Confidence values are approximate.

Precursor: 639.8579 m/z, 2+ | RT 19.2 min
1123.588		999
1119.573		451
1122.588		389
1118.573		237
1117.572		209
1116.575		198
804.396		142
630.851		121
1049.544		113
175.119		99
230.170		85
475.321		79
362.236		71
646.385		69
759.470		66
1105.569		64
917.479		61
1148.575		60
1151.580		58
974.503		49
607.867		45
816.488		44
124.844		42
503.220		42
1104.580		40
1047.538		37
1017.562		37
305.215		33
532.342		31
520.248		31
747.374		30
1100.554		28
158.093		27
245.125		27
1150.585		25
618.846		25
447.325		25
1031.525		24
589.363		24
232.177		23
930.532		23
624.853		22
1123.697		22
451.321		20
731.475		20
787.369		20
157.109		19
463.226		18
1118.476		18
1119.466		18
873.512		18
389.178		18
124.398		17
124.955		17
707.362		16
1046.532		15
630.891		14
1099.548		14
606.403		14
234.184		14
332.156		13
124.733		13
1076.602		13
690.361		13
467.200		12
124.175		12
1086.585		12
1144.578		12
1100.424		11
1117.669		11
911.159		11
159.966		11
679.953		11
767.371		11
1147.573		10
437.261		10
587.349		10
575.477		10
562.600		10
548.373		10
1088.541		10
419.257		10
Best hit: [TMTpro]-GIGGGIGGGSSR
Confidence in the match: very strong
Modified residues: a TMTpro tag on the N-terminus
Formula: C46[13C]7H92N16[15N]2O18
Error: -0.0 ppm
Explained intensity: 25%
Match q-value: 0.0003
Measured neutral mass: 1277.701 Da
Specificity: one end was not made by the enzyme
Interpreted peaks:
* 157.109 = y1-H2O
* 158.093 = y1-NH3
* 175.119 = y1
* 245.125 = y2-NH3
* 305.215 = whole tag
* 332.156 = y3-NH3
* 362.236 = b1
* 389.178 = y4-NH3
* 447.325 = a2
* 463.226 = y5
* 475.321 = b2
* 503.220 = y6-NH3
* 520.248 = y6
* 532.342 = b3
* 589.363 = b4
* 630.851 = precursor-H2O++
* 646.385 = b5
* 731.475 = a6
* 747.374 = y9
* 759.470 = b6
* 787.369 = y10-NH3
* 804.396 = y10
* 816.488 = b7
* 873.512 = b8
* 917.479 = y11
* 930.532 = b9
* 1017.562 = b10
* 1086.585 = b11-H2O

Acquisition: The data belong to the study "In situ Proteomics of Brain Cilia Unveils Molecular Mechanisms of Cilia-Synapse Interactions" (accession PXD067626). The sample was obtained from Mus musculus. Sample conditions: extract: streptavidin-enriched biotinylated proteins; fraction: fraction 7. Proteolysis was carried out with trypsin. Fragmentation type: HCD.